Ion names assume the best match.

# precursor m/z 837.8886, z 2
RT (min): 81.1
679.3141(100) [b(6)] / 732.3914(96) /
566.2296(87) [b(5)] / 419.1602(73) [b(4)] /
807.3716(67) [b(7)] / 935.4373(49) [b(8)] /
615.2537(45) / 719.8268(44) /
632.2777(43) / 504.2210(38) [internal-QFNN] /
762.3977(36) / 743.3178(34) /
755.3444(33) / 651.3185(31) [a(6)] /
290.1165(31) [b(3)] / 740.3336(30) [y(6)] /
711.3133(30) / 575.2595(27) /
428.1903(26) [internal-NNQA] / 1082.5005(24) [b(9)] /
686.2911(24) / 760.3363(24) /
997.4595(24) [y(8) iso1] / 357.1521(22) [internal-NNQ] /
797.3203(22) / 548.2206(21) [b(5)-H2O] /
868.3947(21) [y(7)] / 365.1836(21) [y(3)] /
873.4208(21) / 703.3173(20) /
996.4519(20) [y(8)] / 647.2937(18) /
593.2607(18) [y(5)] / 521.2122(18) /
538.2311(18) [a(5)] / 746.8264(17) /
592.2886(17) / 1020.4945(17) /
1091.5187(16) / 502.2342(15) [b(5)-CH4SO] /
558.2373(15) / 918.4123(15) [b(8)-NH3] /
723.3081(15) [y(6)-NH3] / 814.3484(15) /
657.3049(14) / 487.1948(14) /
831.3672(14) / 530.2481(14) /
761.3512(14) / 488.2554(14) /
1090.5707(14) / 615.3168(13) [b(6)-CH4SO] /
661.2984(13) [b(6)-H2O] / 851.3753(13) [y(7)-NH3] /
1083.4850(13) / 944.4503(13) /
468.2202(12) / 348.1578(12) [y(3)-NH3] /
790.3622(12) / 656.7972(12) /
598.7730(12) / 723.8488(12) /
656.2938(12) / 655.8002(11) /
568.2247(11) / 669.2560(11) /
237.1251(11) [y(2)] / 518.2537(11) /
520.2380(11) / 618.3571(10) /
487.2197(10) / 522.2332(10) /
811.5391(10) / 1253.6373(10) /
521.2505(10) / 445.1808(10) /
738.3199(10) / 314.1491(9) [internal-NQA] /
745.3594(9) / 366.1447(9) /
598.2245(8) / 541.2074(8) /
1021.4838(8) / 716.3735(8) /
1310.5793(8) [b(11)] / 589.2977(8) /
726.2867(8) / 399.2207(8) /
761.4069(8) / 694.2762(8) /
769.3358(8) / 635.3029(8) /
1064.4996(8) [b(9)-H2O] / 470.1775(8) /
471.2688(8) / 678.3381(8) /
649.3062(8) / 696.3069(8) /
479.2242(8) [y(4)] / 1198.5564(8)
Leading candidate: M(ox)AAEFIQQFNNQAF (0.99)
Mods: oxidation on M1; Elemental formula: C75H107N19O23S; Mass error: +7.1 ppm; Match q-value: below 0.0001; Protein match: Vesicle-fusing ATPase (NSF, P46459); Location: 117-130; Organism: Homo sapiens; Residues the ladder does not order: M1-A3, A13-F14

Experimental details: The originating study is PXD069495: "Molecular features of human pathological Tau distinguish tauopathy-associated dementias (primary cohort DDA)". The sample derives from Homo sapiens. The sample: material: cerebral cortex; clinical group: chronic traumatic encephalopathy; extract: sarkosyl-insoluble fraction. Digestion: trypsin. Instrument used: timsTOF Pro.